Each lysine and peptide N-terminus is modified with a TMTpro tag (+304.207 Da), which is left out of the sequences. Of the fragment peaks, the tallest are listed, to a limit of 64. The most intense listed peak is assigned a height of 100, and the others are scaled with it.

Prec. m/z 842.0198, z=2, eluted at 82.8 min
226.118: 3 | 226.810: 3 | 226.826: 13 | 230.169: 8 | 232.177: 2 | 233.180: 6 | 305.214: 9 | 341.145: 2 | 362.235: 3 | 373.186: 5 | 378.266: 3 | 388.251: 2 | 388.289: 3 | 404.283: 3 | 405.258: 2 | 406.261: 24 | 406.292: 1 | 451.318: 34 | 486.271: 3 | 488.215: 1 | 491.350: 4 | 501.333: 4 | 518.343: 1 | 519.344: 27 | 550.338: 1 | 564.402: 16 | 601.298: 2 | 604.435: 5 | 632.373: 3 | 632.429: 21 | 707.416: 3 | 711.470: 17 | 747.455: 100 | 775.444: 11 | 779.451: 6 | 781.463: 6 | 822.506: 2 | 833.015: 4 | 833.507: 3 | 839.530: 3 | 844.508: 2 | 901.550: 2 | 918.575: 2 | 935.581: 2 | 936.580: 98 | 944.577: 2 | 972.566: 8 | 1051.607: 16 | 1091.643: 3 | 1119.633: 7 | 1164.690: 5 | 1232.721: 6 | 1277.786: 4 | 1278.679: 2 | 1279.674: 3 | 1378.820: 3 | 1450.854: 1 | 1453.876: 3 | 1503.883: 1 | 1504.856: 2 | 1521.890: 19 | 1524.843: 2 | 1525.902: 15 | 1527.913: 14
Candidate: TLIDPQFLK
Probability correct: 0.99
Other candidates: none close
PTMs: only the fixed ones | Error: -0.8 ppm | Explained intensity: 74% | Cleavages seen: 8 of 8 | Taxon: Bdellovibrio bacteriovorus | Neutral mass: 1682.025 Da | Residues the ladder does not order: none
Peak identities:
451.32,y1
564.40,y2
711.47,y3
839.53,y4
936.58,y5
1051.61,y6
1164.69,y7
1277.79,y8
406.26,b1
519.34,b2
632.43,b3
747.46,b4
844.51,b5
972.57,b6
1119.63,b7
1232.72,b8
822.51,y4-NH3
501.33,b2-H2O
378.27,a1
491.35,a2
604.44,a3
944.58,a6
1091.64,a7
833.02,p-H2O^2+
833.51,p-NH3^2+
226.12,int. PQ
341.15,int. DPQ
373.19,int. PQF
486.27,int. PQFL
488.22,int. DPQF
305.21,cleaved tag

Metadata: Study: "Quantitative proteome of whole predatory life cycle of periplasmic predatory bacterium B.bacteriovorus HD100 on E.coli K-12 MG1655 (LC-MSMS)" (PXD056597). Taxon: Bdellovibrio bacteriovorus HD100. Sample details: strain: HD100 and K-12 MG1655; material: cell pellet; genotype: wild type; medium: Ca/HEPES buffer. Peptides were generated by digestion with trypsin. Instrument = Orbitrap Fusion Lumos.